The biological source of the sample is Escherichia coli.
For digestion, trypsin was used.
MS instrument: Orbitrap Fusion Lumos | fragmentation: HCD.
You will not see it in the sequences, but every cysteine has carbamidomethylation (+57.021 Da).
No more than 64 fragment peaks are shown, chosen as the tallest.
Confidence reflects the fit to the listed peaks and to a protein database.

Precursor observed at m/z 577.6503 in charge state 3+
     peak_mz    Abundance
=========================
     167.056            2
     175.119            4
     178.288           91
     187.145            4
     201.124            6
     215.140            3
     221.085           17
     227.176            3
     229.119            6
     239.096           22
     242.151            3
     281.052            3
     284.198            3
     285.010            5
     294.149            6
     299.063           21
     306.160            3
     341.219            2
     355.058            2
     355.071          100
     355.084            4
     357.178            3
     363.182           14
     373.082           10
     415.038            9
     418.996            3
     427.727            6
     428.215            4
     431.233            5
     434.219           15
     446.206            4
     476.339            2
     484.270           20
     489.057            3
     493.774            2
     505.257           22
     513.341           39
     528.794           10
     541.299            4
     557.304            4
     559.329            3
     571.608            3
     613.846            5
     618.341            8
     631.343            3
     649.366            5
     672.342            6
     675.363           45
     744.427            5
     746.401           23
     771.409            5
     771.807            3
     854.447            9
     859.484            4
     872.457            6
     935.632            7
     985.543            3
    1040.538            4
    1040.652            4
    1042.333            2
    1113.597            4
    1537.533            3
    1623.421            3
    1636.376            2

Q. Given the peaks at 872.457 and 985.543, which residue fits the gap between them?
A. That is a gap of 113.086, so it matches leucine or isoleucine (L/I) (residue mass 113.084).

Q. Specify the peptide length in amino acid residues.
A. 17 amino acid residues.

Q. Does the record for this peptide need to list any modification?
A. No modifications to list.

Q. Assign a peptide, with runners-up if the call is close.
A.
* VEQALMVTIAGIAAGMR [high, 99%]

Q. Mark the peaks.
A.
| m/z | ion |
|---|---|
| 175.119 | y1 |
| 201.124 | a2 |
| 229.119 | b2 |
| 242.151 | int IAG |
| 306.160 | y2 |
| 357.178 | b3 |
| 363.182 | y3 |
| 428.215 | b4 |
| 434.219 | y4 |
| 505.257 | y5 |
| 541.299 | b5 |
| 618.341 | y6 |
| 672.342 | b6 |
| 675.363 | y7 |
| 746.401 | y8 |
| 771.409 | b7 |
| 854.447 | b8-H2O |
| 859.484 | y9 |
| 872.457 | b8 |
| 985.543 | b9 |
| 1113.597 | b11 |

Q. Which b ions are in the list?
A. b2, b3, b4, b5, b6, b7, b8, b9 and b11.

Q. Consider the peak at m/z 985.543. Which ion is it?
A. The ion observed at m/z 985.543 is b9. It represents the first 9 residues (VEQALMVTI), charge 1+.

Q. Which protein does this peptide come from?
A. Phosphoenolpyruvate carboxylase (ppc, Q8X743), residues 864 to 880.

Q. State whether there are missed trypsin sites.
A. None were missed.